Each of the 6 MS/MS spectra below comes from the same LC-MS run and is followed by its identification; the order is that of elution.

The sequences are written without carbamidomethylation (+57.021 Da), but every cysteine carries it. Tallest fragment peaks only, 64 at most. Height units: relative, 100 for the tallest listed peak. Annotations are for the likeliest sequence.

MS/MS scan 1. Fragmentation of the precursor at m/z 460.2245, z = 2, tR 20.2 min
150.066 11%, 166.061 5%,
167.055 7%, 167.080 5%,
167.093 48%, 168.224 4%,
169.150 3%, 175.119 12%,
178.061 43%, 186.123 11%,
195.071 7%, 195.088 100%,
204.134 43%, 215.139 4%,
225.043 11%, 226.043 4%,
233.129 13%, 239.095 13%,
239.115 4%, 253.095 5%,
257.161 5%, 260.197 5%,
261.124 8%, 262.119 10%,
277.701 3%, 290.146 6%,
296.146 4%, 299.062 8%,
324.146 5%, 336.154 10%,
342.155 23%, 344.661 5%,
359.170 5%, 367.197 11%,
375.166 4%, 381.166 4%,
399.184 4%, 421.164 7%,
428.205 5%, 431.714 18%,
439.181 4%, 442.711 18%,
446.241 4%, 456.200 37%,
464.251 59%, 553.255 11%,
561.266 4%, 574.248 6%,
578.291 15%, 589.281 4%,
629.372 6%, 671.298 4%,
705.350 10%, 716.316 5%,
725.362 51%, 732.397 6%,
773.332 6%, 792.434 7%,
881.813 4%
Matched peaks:
167.09 → a2+
186.12 → y2-H2O+
195.09 → b2+
204.13 → y2+
233.13 → PY-CO internal
261.12 → PY internal
262.12 → FN internal
324.15 → b3-H2O+
342.16 → b3+
359.17 → FNP internal
367.20 → y3+
375.17 → NPY internal
428.21 → a4+
431.71 → y7++
446.24 → y4-H2O+
456.20 → b4+
464.25 → y4+
553.26 → b5+
561.27 → y5-NH3+
578.29 → y5+
716.32 → b6+
725.36 → y6+
773.33 → b7+
Peptide call: GHFNPYGK
Probability: 0.99
Could also be: none found
PTMs: none
Intensity explained: 65%
Backbone bonds with an ion: 7 of 7
Organism: Aquifex aeolicus

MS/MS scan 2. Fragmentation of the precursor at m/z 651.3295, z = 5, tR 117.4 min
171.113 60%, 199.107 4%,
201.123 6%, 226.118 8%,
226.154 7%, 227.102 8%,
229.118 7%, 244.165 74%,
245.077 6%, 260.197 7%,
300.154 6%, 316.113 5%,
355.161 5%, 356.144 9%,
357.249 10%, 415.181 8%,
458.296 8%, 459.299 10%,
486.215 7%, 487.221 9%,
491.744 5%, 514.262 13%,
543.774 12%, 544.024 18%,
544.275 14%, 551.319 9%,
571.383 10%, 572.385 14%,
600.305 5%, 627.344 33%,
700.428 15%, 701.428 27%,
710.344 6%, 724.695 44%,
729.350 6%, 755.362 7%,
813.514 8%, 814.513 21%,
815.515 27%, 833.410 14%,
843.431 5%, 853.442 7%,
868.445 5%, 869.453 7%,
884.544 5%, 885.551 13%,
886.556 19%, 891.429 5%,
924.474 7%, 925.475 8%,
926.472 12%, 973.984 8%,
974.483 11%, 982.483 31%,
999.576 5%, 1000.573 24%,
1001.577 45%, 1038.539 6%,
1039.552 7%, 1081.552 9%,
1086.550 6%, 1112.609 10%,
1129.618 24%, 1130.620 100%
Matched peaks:
260.20 → y2+
491.74 → b8++
514.26 → b4+
627.34 → b5+
724.70 → y18+++
833.41 → y7+
853.44 → b7+
973.98 → y16++
974.48 → y16++ isotope
982.48 → b8+
1081.55 → b9+
1086.55 → y18++
Peptide call: VREEIPEEVPQEVEEIKEEKPEMSEIK
Probability: 0.90
Could also be: none found
PTMs: none
Intensity explained: 20%
Backbone bonds with an ion: 8 of 26
Organism: Aquifex aeolicus
Apparently also in the isolation window: AVEDALEITIPK [z=2] - b2+ 171.11, y2+ 244.17, b3+ 300.15, y3+ 357.25, b4+ 415.18, y4+ 458.30, y5+ 571.38, y6+ 700.43, y7+ 813.51, y8+ 884.54, y9+ 999.58

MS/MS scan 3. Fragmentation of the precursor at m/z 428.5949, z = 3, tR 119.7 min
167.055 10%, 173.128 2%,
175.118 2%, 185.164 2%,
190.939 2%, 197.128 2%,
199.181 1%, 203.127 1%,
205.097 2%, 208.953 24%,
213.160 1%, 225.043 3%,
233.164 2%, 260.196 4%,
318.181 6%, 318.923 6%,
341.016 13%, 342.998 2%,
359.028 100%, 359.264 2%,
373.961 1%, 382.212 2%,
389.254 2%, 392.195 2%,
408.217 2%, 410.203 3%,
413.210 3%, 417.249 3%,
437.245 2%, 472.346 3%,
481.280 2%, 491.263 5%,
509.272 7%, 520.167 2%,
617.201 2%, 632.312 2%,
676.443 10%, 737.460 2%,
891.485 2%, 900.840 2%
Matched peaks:
197.13 → b2+
260.20 → y2+
359.26 → y3+
408.22 → b4+
472.35 → y4+
491.26 → b5-H2O+
509.27 → b5+
676.44 → y6+
Peptide call: VPPNTVGFLVIK
Probability: 0.90
Could also be: none found
PTMs: none
Intensity explained: 15%
Backbone bonds with an ion: 7 of 11
Organism: Aquifex aeolicus

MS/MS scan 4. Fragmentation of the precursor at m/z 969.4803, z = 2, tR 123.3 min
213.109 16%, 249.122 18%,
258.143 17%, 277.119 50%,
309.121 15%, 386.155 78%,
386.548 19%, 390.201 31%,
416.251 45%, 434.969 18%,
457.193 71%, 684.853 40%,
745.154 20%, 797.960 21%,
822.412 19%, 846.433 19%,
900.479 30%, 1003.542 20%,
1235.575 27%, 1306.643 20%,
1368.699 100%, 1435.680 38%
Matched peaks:
249.12 → a2+
277.12 → b2+
390.20 → b3+
416.25 → y4+
846.43 → y8+
1306.64 → y12+
1435.68 → b12+
Peptide call: EFLIEAM(+15.99)LENQTSPATK
Probability: 0.90
Could also be: none found
PTMs: oxidation on M7
Intensity explained: 30%
Backbone bonds with an ion: 6 of 16
Organism: Aquifex aeolicus

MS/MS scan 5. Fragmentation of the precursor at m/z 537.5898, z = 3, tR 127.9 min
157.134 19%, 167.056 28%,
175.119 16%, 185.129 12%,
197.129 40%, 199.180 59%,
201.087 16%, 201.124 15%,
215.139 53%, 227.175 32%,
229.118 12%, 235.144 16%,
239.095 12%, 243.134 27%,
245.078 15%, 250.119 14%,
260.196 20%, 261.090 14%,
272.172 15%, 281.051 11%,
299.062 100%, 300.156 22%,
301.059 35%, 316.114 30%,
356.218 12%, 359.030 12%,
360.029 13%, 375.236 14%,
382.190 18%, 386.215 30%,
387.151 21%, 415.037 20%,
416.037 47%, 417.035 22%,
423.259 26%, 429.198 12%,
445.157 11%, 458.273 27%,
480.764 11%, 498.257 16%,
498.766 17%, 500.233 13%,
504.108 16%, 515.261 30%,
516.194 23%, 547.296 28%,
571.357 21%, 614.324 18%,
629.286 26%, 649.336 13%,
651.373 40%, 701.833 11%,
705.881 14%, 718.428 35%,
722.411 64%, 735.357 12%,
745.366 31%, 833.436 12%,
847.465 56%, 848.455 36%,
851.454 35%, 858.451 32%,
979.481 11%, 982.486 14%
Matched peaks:
157.13 → a2+
185.13 → b2+
260.20 → y2+
300.16 → b3+
316.11 → ADE internal
387.15 → ADEA internal
423.26 → y3+
429.20 → b4+
445.16 → DEAE internal
500.23 → b5+
629.29 → b6+
651.37 → y5+
722.41 → y6+
833.44 → y7-H2O+
851.45 → y7+
982.49 → y8+
Peptide call: IADEAEMEAIDYLK
Probability: 0.99
Could also be: none found
PTMs: none
Intensity explained: 24%
Backbone bonds with an ion: 10 of 13
Organism: Aquifex aeolicus

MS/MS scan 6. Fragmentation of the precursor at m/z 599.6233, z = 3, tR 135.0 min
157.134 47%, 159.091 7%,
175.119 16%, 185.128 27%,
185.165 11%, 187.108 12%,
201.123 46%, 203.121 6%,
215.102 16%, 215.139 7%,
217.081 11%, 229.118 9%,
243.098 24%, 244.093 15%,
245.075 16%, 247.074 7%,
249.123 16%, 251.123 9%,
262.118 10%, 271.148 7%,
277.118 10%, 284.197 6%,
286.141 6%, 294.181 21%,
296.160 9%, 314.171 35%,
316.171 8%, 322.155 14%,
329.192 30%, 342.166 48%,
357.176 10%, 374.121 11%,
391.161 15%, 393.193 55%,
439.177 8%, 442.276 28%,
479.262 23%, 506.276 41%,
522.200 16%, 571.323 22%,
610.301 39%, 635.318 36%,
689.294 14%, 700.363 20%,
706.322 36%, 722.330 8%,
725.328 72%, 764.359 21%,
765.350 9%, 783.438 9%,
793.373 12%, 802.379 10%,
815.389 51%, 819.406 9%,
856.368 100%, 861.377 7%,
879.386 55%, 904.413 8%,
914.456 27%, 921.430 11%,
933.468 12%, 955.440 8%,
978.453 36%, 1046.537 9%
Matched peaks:
157.13 → a2+
175.12 → y1+
185.13 → b2+
296.16 → EIA-H2O internal
314.17 → EIA internal
316.17 → b3+
322.16 → y2+
329.19 → y3-CH4SO+
357.18 → NEI internal
374.12 → DEE internal
391.16 → FNE internal
393.19 → y3+
442.28 → y4-CH4SO+
506.28 → y4+
522.20 → MFNE internal
571.32 → y5-CH4SO+
635.32 → y5+
689.29 → b6-NH3+
700.36 → y6-CH4SO+
706.32 → b6+
764.36 → y6+
802.38 → b7-NH3+
815.39 → y7-CH4SO+
819.41 → b7+
861.38 → y7-H2O+
879.39 → y7+
914.46 → y8-CH4SO+
978.45 → y8+
Peptide call: ALMFNEIVDEEIAM(+15.99)R
Probability: 0.99
Could also be: none found
PTMs: oxidation on M14
Intensity explained: 52%
Backbone bonds with an ion: 11 of 14
Organism: Aquifex aeolicus

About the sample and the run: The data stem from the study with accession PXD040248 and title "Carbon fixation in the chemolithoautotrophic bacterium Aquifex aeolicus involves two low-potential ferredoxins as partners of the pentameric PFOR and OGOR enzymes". The analysed material came from Aquifex aeolicus. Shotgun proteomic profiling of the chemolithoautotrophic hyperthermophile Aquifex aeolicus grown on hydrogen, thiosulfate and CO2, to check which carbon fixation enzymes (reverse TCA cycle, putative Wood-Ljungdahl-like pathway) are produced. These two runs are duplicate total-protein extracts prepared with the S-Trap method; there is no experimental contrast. Sample conditions: strain: VF5; material: cells; medium: SME mineral medium with thiosulfate under H2/CO2; time: late exponential phase; extract: total protein extract (5% SDS), S-Trap digestion. The peptides result from digestion with trypsin. Measured on Q Exactive (HCD).